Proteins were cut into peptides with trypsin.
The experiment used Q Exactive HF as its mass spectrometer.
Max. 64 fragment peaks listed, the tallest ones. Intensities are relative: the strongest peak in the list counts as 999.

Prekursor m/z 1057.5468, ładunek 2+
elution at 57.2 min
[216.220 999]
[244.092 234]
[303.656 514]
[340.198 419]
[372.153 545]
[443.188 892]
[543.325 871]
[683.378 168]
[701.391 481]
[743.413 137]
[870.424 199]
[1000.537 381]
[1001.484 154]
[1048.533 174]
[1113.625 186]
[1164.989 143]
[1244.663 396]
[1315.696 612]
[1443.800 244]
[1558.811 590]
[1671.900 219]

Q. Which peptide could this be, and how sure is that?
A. DQQAIDKAMIALDGTPNKGK, firm

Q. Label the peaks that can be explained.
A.
* 244.092 = b2
* 340.198 = int PNK
* 372.153 = b3
* 443.188 = b4
* 543.325 = y5
* 683.378 = y7-H2O
* 701.391 = y7
* 870.424 = b8
* 1000.537 = y10
* 1001.484 = b9
* 1048.533 = precursor-H2O++
* 1113.625 = y11
* 1244.663 = y12
* 1315.696 = y13
* 1443.800 = y14
* 1558.811 = y15
* 1671.900 = y16

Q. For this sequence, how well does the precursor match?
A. By calculation the m/z is 1057.5492, which means an error of -2.2 ppm.

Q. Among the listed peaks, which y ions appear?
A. y5, y7, y10, y11, y12, y13, y14, y15 and y16.

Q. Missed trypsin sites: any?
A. 2: after K7 and K18.

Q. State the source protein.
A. Enolase (eno, Q8DTS9), residues 86 to 105.